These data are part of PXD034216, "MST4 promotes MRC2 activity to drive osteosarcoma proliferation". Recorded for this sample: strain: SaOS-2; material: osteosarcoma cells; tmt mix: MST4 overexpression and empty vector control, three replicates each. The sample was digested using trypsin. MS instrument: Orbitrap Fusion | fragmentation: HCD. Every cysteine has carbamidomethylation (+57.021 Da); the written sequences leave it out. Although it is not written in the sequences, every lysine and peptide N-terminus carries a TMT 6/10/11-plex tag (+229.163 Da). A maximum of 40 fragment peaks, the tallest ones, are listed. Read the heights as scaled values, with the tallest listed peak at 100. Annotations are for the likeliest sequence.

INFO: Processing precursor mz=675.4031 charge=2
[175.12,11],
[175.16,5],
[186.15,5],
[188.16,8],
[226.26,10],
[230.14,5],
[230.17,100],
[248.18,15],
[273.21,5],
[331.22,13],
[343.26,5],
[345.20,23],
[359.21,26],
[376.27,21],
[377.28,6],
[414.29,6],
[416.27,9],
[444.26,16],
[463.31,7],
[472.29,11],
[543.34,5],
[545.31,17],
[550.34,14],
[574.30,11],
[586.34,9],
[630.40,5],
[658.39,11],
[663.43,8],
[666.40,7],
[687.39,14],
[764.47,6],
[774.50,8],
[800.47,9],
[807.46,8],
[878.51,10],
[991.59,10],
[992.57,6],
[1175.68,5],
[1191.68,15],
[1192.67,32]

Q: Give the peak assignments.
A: tag ion = 230.17, a1 = 331.22, b1 = 359.21, y1 = 376.27, y2 = 463.31, b2 = 472.29, y3 = 550.34, b3 = 586.34, y4 = 663.43, p-H2O 2+ = 666.40, b4 = 687.39, y5 = 764.47, b5 = 800.47, y6 = 878.51, y7 = 991.59

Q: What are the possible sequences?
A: EINTLSSK - near certain, 99%